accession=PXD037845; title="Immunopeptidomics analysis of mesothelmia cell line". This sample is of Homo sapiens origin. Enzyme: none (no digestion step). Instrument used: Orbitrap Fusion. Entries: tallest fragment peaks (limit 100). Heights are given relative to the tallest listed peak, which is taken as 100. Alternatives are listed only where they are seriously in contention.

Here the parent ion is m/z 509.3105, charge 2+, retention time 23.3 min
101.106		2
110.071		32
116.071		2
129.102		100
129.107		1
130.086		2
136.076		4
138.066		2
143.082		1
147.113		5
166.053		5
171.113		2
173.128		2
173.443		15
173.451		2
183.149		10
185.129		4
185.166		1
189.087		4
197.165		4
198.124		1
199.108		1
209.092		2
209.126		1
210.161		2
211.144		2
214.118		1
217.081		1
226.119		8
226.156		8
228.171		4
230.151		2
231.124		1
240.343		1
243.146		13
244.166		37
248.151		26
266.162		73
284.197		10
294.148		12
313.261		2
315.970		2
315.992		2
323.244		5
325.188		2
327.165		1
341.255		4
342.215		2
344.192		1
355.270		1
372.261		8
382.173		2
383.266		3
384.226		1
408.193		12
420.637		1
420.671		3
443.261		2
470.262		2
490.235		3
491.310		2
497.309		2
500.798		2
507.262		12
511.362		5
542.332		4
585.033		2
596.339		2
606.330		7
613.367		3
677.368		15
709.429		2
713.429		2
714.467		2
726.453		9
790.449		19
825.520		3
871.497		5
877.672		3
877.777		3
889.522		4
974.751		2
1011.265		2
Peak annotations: {"101.106": "a(1)", "166.053": "y(1)", "210.161": "b(2)-H2O", "211.144": "b(2)-NH3", "228.171": "b(2)", "230.151": "y(2)-CH4SO", "284.197": "internal VIA", "294.148": "y(2)", "313.261": "a(3)", "323.244": "b(3)-H2O", "341.255": "b(3)", "342.215": "internal VNK", "344.192": "y(3)-CH4SO", "383.266": "internal VIAV", "384.226": "internal AVVN", "408.193": "y(3)", "443.261": "y(4)-CH4SO", "490.235": "y(4)-NH3", "500.798": "prec-NH3^2+", "507.262": "y(4)", "511.362": "b(5)", "542.332": "y(5)-CH4SO", "606.330": "y(5)", "613.367": "y(6)-CH4SO", "677.368": "y(6)", "726.453": "y(7)-CH4SO", "790.449": "y(7)", "825.520": "y(8)-CH4SO", "889.522": "y(8)"}
Rank 1: KVIAVVNKM(ox) 0.99
Chemical formula: C45H84N12O12S | Calculated monoisotopic mass: 1016.6052 Da | Explained intensity: 27% | Protein: Afadin (AFDN, P55196) | Protein positions: 662-670 | Taxon: Homo sapiens | Order not shown by the fragments: none